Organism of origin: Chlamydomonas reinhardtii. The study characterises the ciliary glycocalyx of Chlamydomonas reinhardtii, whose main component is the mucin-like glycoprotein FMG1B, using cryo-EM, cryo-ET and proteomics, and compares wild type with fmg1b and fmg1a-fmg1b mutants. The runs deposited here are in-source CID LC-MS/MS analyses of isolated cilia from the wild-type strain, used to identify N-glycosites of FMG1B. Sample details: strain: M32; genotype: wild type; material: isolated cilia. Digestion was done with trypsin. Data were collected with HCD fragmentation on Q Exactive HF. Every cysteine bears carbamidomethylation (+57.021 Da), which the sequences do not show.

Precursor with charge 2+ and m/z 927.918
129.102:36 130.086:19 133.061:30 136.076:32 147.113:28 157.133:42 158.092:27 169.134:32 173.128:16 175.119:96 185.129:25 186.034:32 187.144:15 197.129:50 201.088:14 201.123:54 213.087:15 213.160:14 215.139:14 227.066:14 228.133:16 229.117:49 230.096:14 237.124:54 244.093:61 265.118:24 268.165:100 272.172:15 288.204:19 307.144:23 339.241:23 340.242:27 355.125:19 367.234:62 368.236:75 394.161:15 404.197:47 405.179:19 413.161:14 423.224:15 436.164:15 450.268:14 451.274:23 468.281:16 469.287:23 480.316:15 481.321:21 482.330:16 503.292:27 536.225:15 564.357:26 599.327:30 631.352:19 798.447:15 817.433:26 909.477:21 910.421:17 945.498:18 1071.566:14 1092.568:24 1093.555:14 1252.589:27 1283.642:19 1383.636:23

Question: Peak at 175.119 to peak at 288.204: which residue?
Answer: Between the peaks lies a gap of 113.085, matching leucine or isoleucine (L/I), for which the residue mass is 113.084.

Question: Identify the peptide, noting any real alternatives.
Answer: VEDQMCFQWQSQLR
Estimated probability: 99%
Alternative assignments: none

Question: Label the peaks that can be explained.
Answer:
y1 175.119
a2 201.123
b2 229.117
y1-NH3 158.092
y9 1252.589
y4 503.292
y6 817.433
y8 1092.568
y10 1383.636
y2 288.204
y5 631.352
y7 945.498
internal-CFQ 436.164

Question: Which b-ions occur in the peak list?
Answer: b2.

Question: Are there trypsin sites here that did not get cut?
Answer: None present.

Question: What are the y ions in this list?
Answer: y1, y2, y4, y5, y6, y7, y8, y9 and y10.

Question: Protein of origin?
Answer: Dynein beta chain, flagellar outer arm (ODA4, Q39565), residues 1847 to 1860 (not unique: other genes encoding it, 1).